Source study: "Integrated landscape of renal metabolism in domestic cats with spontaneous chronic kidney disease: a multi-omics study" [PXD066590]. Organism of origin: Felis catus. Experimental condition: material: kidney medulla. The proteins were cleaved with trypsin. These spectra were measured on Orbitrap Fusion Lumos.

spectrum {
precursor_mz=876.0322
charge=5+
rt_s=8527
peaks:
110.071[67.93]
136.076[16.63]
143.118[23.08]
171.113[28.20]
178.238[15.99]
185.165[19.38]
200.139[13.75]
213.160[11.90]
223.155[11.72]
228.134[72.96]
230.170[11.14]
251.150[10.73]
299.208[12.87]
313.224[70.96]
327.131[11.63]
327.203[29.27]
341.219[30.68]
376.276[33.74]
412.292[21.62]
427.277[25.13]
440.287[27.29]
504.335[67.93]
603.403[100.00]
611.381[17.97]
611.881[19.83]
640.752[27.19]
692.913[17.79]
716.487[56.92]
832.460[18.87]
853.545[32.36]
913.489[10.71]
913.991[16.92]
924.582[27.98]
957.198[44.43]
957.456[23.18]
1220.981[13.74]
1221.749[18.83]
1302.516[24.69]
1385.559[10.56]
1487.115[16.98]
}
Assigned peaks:
- imm(H), 110.07
- imm(Y), 136.08
- a2, 143.12
- b2, 171.11
- internal-IV-CO, 185.17
- a3, 200.14
- internal-IV, 213.16
- internal-HL-CO, 223.16
- b3, 228.13
- whole tag, 230.17
- internal-HL, 251.15
- a4, 313.22
- internal-PND, 327.13
- internal-GGIV, 327.20
- b4, 341.22
- y1, 376.28
- a5, 412.29
- y5(2+), 427.28
- b5, 440.29
- y2, 504.34
- y3, 603.40
- y9(2+), 611.38
- y9(2+) isotope, 611.88
- y10(2+), 692.91
- y4, 716.49
- y5, 853.55
- y13(2+), 913.49
- y13(2+) isotope, 913.99
- y6, 924.58
- b18-H2O(2+), 957.46
- y9, 1221.75
Rank 1: LGGIVLPNDGQC(+57.02)HLENDVYTMSHYYDYPSIAHLVQK(+229.16) (confidence 90%)
Chemical formula: C193[13C]4H296N49[15N]O59S2; Error: +0.0 ppm; Matched intensity: 84%; Backbone bonds with an ion: 13 of 35; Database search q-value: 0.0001; Protein: Integrin beta-1 (ITGB1, P53713); Location: 290-325; Measured neutral mass: 4375.125 Da; Residues whose order the peaks leave open: L1-G2, L6-H23, Y24-D26, P28-I30